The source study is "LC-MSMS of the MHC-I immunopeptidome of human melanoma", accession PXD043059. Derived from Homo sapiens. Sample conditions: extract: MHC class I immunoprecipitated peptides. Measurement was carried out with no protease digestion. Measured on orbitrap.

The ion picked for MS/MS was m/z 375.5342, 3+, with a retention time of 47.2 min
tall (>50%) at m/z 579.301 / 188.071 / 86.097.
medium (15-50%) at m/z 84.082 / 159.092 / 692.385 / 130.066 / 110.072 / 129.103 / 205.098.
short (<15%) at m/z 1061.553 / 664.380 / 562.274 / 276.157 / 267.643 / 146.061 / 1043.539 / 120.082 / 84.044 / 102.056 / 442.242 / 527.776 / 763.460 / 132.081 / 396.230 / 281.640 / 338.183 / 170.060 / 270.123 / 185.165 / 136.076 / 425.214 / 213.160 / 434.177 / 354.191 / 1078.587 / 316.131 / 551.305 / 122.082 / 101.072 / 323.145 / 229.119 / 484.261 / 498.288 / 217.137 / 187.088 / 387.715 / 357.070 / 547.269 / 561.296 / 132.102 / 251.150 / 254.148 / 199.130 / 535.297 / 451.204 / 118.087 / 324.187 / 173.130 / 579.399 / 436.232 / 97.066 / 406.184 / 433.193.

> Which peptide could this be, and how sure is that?
KQNAHIVEW
How sure: very high

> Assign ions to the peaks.
  84.04 imm(E-H2O)
  84.08 imm(K-NH3)
  86.10 imm(L/I)
  101.07 imm(Q)
  102.06 imm(E)
  110.07 imm(H)
  159.09 imm(W)
  185.17 int(IV-CO)
  187.09 y1-H2O
  205.10 y1
  213.16 int(IV)
  229.12 int(VE)
  251.15 int(HI)
  281.64 b5-NH3 2+
  316.13 y2-H2O
  323.15 int(NAH)
  338.18 b6-NH3 2+
  387.72 b7-NH3 2+
  396.23 b7 2+
  425.21 b4-NH3
  436.23 int(NAHI)
  442.24 b4
  451.20 int(QNAH)
  551.31 a5
  561.30 b5-H2O
  562.27 b5-NH3
  579.30 b5
  692.39 b6

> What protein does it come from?
p21-activated protein kinase-interacting protein 1 (PAK1IP1, Q9NWT1), residues 164 to 172.

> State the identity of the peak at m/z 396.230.
Peak m/z 396.230 -> b7 2+: the first 7 residues (KQNAHIV), charge 2+.

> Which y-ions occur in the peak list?
y1.

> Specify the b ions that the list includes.
b4, b5, b6 and b7.